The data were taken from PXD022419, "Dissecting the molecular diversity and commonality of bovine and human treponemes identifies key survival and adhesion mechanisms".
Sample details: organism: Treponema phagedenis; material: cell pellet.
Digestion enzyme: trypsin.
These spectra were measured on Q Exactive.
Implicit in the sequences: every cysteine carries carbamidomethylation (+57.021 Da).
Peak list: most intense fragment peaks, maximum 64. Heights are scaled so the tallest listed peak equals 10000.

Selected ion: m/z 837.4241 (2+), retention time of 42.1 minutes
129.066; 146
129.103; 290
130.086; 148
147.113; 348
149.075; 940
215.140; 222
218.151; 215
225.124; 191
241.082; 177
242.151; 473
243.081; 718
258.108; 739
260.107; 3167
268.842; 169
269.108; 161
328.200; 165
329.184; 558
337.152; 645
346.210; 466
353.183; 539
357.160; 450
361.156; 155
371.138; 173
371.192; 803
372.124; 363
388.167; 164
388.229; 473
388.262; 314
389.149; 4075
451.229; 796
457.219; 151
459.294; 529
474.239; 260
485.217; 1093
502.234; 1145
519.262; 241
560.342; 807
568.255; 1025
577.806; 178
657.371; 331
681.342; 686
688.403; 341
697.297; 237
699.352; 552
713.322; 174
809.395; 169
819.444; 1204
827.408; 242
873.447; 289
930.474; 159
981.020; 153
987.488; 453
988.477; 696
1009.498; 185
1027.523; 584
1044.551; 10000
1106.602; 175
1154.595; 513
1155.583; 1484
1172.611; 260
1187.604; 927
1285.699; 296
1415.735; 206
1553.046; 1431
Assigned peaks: y1 at 147.113, y2 at 218.151, y3 at 346.210, y4 at 459.294, y5 at 560.342, y6 at 688.403, y7 at 819.444, y9 at 1044.551, y10 at 1172.611, y11 at 1285.699, b2 at 260.107, b3 at 389.149, b4 at 502.234, y1-H2O at 129.103, y1-NH3 at 130.086, y3-H2O at 328.200, y3-NH3 at 329.184, y8-NH3 at 930.474, y9-NH3 at 1027.523, y10-H2O at 1154.595, y10-NH3 at 1155.583, y10-H2O++ at 577.806, b2-NH3 at 243.081, b3-H2O at 371.138, b3-NH3 at 372.124, a3 at 361.156, a4 at 474.239, internal-TI at 215.140, internal-LQ at 242.151, internal-QE at 258.108, internal-QEL-H2O at 353.183, internal-PQM at 357.160, internal-QEL at 371.192, internal-QMQ at 388.167, internal-QPQM at 485.217, internal-PQMQTI at 699.352
Sequences that fit:
- MQELQPQMQTIQAK: high, 99%
Molecular formula: C70H120N20O23S2
Monoisotopic mass: 1672.8277 Da
Intensity explained: 74%
Backbone bonds with an ion: 11 of 13
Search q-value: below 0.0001
Protein: Membrane protein insertase YidC (yidC, A0A0B7GU02)
Precursor neutral mass: 1672.834 Da
Stretches of unproven order: M1-Q2, P6-Q7